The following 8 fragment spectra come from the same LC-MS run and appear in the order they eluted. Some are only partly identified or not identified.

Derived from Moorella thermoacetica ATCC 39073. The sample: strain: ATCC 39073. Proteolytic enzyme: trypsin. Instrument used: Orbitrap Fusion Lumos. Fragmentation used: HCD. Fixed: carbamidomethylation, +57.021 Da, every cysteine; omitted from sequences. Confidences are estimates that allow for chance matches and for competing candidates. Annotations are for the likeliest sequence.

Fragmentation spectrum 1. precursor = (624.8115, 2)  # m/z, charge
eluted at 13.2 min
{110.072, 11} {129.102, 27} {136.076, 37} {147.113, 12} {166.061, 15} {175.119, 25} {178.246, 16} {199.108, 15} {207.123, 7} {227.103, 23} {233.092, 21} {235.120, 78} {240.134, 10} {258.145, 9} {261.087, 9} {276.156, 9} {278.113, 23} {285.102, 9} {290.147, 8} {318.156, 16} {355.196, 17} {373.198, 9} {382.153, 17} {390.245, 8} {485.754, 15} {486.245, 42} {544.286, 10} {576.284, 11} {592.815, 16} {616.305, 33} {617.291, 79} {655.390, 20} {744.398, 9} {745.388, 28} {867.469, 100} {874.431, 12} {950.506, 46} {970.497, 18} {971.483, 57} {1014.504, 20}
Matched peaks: 175.119 [y(1)]; 655.390 [y(6)]; 867.469 [y(8)]; 1014.504 [y(9)]; 576.284 [y(10)²⁺]; 235.120 [b(2)]; 382.153 [b(3)]; 950.506 [y(9)-CH4SO]; 544.286 [y(10)-CH4SO²⁺]; 318.156 [b(3)-CH4SO]; 207.123 [a(2)]; 592.815 [precursor-CH4SO²⁺]; 110.072 [Imm-H]
Rank 1: PHM[Oxidation]PDNVAPVR
Confidence: fair

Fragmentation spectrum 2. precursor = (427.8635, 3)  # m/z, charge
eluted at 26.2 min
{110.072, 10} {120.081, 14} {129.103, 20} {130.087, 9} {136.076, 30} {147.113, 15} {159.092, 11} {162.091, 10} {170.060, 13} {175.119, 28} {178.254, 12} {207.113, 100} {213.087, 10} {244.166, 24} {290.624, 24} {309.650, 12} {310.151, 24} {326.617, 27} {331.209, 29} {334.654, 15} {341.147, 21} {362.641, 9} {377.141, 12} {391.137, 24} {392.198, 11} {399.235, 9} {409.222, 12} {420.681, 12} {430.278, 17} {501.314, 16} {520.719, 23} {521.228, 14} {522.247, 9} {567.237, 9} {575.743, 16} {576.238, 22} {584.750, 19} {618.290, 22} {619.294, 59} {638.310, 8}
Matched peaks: 175.119 [y(1)]; 331.209 [y(3)]; 430.278 [y(4)]; 501.314 [y(5)]; 420.681 [y(8)²⁺]; 520.719 [y(10)²⁺]; 584.750 [y(11)²⁺]; 575.743 [y(11)-H2O²⁺]; 576.238 [y(11)-NH3²⁺]
Rank 1: IQAEGDEAVGVR + a calcium ion in place of two protons (+37.947 Da) (site open)
Confidence: good

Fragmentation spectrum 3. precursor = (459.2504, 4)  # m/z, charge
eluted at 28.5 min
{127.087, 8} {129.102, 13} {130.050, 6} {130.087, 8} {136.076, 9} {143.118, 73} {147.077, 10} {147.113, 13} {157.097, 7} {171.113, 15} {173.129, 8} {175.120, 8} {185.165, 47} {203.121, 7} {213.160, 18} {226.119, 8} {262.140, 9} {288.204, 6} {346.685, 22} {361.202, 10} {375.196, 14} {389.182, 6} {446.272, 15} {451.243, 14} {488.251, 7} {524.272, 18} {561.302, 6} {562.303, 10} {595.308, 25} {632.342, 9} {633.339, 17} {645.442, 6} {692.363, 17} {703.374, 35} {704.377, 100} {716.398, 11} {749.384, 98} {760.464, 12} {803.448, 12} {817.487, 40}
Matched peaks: nothing assigned
Rank 1: none found

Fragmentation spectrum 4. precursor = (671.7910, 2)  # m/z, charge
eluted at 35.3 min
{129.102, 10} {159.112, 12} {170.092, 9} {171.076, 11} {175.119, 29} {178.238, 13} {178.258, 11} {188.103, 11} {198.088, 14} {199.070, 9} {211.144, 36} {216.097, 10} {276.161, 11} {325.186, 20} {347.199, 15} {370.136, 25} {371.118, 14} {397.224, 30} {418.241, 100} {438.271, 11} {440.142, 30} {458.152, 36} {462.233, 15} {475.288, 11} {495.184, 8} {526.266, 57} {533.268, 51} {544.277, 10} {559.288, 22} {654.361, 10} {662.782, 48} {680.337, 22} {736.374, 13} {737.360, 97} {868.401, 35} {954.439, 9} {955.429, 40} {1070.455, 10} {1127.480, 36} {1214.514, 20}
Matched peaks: 175.119 [y(1)]; 347.199 [y(3)]; 418.241 [y(4)]; 533.268 [y(5)]; 680.337 [y(6)]; 737.360 [y(7)]; 868.401 [y(8)]; 955.429 [y(9)]; 1070.455 [y(10)]; 1127.480 [y(11)]; 1214.514 [y(12)]; 216.097 [b(2)]; 198.088 [b(2)-H2O]; 199.070 [b(2)-NH3]; 370.136 [b(4)-H2O]; 371.118 [b(4)-NH3]; 458.152 [b(5)-NH3]; 188.103 [a(2)]; 662.782 [precursor-H2O²⁺]
Rank 1: QSGDSMGFN[Deamidated]AATR
Confidence: firm

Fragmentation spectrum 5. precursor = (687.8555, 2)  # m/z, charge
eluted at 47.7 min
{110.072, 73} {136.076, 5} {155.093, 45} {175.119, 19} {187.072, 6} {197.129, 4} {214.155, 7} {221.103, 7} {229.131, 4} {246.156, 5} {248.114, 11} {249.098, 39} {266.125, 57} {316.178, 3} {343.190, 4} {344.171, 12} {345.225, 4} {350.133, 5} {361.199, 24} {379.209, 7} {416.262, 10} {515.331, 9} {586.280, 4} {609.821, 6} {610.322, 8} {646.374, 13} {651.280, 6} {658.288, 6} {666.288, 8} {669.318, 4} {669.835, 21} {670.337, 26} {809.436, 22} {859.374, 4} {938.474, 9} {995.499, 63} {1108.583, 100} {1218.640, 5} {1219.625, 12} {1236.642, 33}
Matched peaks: 175.119 [y(1)]; 246.156 [y(2)]; 345.225 [y(3)]; 416.262 [y(4)]; 515.331 [y(5)]; 646.374 [y(6)]; 809.436 [y(7)]; 938.474 [y(8)]; 995.499 [y(9)]; 1108.583 [y(10)]; 1236.642 [y(11)]; 266.125 [b(2)]; 379.209 [b(3)]; 859.374 [b(7)]; 229.131 [y(2)-NH3]; 1218.640 [y(11)-H2O]; 1219.625 [y(11)-NH3]; 609.821 [y(11)-H2O²⁺]; 248.114 [b(2)-H2O]; 249.098 [b(2)-NH3]; 361.199 [b(3)-H2O]; 187.072 [int. GE]; 350.133 [int. GEY]; 110.072 [Imm-H]; 136.076 [Imm-Y]; 610.322 [y(11)-H2O²⁺ M+1]
Rank 1: HQLGEYMVAVAR with an M+1 precursor
Confidence: firm

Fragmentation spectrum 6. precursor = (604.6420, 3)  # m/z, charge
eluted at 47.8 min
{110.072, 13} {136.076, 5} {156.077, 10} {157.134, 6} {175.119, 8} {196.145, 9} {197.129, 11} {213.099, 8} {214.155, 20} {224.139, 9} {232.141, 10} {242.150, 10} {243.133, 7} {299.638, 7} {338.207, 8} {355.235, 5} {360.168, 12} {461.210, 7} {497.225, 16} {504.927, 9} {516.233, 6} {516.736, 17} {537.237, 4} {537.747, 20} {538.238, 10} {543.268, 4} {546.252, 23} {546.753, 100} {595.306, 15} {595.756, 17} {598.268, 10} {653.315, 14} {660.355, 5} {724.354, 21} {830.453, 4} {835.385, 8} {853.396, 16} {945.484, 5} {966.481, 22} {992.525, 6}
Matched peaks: 175.119 [y(1)]; 232.141 [y(2)]; 461.210 [y(4)]; 598.268 [y(5)]; 299.638 [y(5)²⁺]; 992.525 [y(9)]; 504.927 [y(14)³⁺]; 543.268 [y(15)³⁺]; 157.134 [a(2)]; 110.072 [Imm-H]
Rank 1: ALDPGHQTPALIHNDGR
Confidence: fair

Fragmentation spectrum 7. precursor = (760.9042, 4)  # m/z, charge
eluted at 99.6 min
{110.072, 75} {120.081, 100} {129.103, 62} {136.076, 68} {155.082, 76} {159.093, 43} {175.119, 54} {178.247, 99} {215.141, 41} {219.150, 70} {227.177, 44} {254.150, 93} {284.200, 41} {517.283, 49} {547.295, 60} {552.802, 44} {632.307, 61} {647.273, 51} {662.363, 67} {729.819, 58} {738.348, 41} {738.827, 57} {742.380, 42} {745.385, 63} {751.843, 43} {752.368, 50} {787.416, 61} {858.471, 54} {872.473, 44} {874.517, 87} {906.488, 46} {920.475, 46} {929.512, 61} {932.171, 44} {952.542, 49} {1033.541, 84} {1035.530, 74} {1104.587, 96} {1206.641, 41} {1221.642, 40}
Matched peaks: 632.307 [y(7)]; 745.385 [y(8)]; 858.471 [y(9)]; 929.512 [y(10)]; 787.416 [y(16)²⁺]; 872.473 [y(18)²⁺]; 1221.642 [y(25)²⁺]; 932.171 [y(29)³⁺]; 129.103 [y(1)-H2O]; 920.475 [y(19)-NH3²⁺]; 219.150 [a(2)]; 254.150 [int. PGV]; 284.200 [int. LAV]; 110.072 [Imm-H]; 120.081 [Imm-F]
Rank 1: VFPGVVAN[Deamidated]EGVNLAVHAGEIHALLGENGAGK
Confidence: speculative
Other possibilities: VFPGVVANEGVN[Deamidated]LAVHAGEIHALLGENGAGK, speculative; VFPGVVANEGVNLAVHAGEIHALLGENGAGK with an M+1 precursor, speculative

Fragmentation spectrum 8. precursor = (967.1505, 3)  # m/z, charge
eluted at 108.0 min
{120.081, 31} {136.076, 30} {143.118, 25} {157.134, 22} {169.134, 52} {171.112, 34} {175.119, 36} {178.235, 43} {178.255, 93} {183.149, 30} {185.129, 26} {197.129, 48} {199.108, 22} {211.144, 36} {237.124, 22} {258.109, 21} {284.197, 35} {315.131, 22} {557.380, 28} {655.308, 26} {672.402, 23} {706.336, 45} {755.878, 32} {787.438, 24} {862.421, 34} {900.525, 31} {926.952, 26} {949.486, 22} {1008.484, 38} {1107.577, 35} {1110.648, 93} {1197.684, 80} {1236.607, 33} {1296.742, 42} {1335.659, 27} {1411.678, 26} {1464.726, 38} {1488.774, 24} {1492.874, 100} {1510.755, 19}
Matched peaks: 237.124 [y(2)]; 1488.774 [y(14)]; 197.129 [b(2)]; 1411.678 [b(12)]; 706.336 [b(12)²⁺]; 1510.755 [b(13)]; 755.878 [b(13)²⁺]; 926.952 [b(16)²⁺]; 169.134 [a(2)]; 284.197 [int. GII]; 315.131 [int. NEA]; 120.081 [Imm-F]; 136.076 [Imm-Y]
Rank 1: VPYVTDLDHLEEVVNEAAQEQGIIAF
Confidence: tentative